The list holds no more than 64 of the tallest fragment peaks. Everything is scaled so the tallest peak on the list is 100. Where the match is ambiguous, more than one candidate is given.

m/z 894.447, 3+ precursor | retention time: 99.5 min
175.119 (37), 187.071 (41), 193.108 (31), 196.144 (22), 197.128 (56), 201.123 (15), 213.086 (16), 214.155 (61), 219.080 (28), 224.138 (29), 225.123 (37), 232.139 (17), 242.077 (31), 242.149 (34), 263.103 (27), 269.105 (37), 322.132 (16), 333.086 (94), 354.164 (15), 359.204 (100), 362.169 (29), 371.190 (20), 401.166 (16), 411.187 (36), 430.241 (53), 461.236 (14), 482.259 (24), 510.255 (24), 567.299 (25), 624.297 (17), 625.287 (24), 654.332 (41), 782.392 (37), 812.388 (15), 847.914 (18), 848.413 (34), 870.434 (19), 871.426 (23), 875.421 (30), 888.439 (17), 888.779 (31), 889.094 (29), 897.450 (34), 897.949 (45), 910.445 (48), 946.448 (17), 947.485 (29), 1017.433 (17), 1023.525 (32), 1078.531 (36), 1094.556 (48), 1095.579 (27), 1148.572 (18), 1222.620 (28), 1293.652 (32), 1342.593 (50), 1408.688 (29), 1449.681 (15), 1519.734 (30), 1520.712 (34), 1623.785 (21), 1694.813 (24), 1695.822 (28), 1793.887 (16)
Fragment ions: 175.119 (y1), 359.204 (y3), 430.241 (y4), 567.299 (y5), 654.332 (y6), 782.392 (y7), 910.445 (y8), 1023.525 (y9), 1094.556 (y10), 1222.620 (y11), 1293.652 (y12), 1408.688 (y13), 1623.785 (y15), 812.388 (y15 2+), 1694.813 (y16), 847.914 (y16 2+), 1793.887 (y17), 897.450 (y17 2+), 242.149 (b2), 371.190 (b3), 888.439 (b8), 224.138 (b2-H2O), 225.123 (b2-NH3), 354.164 (b3-NH3), 411.187 (b4-NH3), 510.255 (b5-NH3), 624.297 (b6-H2O), 625.287 (b6-NH3), 870.434 (b8-H2O), 871.426 (b8-NH3), 214.155 (a2), 888.779 (precursor-NH3 3+), 187.071 (int. EG), 263.103 (int. DF), 362.169 (int. VDF), 401.166 (int. EGVD), 461.236 (int. VDFV), 848.413 (y16 2+ 13C), 897.949 (y17 2+ 13C), 1695.822 (y16 13C)
Rank 1: QLEGVDFVVANTDAQALQQSHAPSR, probability 0.99
Formula: C114H181N35O40
Theoretical neutral mass: 2680.3205 Da
Explained intensity: 64%
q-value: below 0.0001
Source protein: Cell division protein FtsZ (ftsZ, Q5LU54)
Residues: 37-61
Species: Ruegeria pomeroyi
Measured neutral mass: 2680.319 Da
Stretches of unproven order: Q1-L2, G4-V8, N11-T12, P23-S24

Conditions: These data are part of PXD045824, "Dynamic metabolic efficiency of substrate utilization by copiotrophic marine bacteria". Species in the dataset: Alteromonas macleodii and Ruegeria pomeroyi DSS-3. Conditions of this sample: strain: DSS-3; material: cells; medium: acetate. Proteins were digested with trypsin. What were the spectra measured on? Orbitrap Fusion.